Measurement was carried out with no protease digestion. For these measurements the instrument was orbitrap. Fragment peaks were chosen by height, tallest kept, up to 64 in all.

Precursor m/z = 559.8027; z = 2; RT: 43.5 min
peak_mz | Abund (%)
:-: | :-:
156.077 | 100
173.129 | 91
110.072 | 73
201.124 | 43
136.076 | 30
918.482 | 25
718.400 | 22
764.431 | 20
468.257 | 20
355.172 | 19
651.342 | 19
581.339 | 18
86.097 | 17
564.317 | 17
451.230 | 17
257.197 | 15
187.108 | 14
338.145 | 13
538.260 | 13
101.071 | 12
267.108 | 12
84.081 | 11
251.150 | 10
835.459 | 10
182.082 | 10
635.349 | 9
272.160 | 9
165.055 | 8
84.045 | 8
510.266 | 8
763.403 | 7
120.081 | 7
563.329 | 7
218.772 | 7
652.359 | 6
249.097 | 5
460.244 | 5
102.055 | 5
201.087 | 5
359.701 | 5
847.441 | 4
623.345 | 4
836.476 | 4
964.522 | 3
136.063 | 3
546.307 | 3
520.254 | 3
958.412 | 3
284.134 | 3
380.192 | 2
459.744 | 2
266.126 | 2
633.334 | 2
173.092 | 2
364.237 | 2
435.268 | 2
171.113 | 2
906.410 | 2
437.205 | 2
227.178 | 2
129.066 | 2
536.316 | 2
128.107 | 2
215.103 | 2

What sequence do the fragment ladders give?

The precursor has m/z 559.8027 and charge 2+, which gives a neutral mass of 1117.591 Da.

The y ladder begins at 19.018 (water plus a proton) and is read from the C-terminus:
y1 156.077: +137.059 = H
y2 284.134: +128.057 = Q
y3 355.172: +71.038 = A
y4 468.257: +113.085 = L/I
y5 581.339: +113.082 = L/I
y6 718.400: +137.061 = H
y7 847.441: +129.041 = E
y8 918.482: +71.041 = A
From the last y ion up to MH+: 200.12 = a gap consistent with L/I + S, or T + V

The b series is read from the N-terminus and starts from a proton (1.007):
b2 201.124: +200.117 = a gap consistent with L/I + S, or T + V
b3 272.160: +71.036 = A
b5 538.260: +266.100 = a gap consistent with E + H
b6 651.342: +113.082 = L/I
b7 764.431: +113.089 = L/I
b8 835.459: +71.028 = A
The gap from the last b ion to the whole peptide (MH+, less water) is 265.13, which corresponds to a gap consistent with H + Q

So far the sequence reads (200.117 Da)AEHLLAQH, with masses in place of the unread parts. L = Leu or Ile.

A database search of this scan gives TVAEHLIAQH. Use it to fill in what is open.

- TV: calculated 200.116, observed 200.117
Whole peptide: calculated 1117.588 Da, measured 1117.591.

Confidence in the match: 99%
Matched peaks: 84.045 -> imm E-H2O, 86.097 -> imm L/I, 101.071 -> imm Q, 102.055 -> imm E, 110.072 -> imm H, 156.077 -> y1, 171.113 -> int. VA, 173.092 -> int. AE-CO, 173.129 -> a2, 201.087 -> int. AE, 201.124 -> b2, 251.150 -> int. HL, 266.126 -> y2-H2O, 267.108 -> y2-NH3, 272.160 -> b3, 284.134 -> y2, 338.145 -> y3-NH3, 355.172 -> y3, 359.701 -> y6++, 380.192 -> int. EHL, 435.268 -> int. HLIA, 451.230 -> y4-NH3, 459.744 -> y8++, 468.257 -> y4, 510.266 -> a5, 520.254 -> b5-H2O, 538.260 -> b5, 564.317 -> y5-NH3, 581.339 -> y5, 623.345 -> a6, 633.334 -> b6-H2O, 651.342 -> b6, 718.400 -> y6, 764.431 -> b7, 835.459 -> b8, 847.441 -> y7, 918.482 -> y8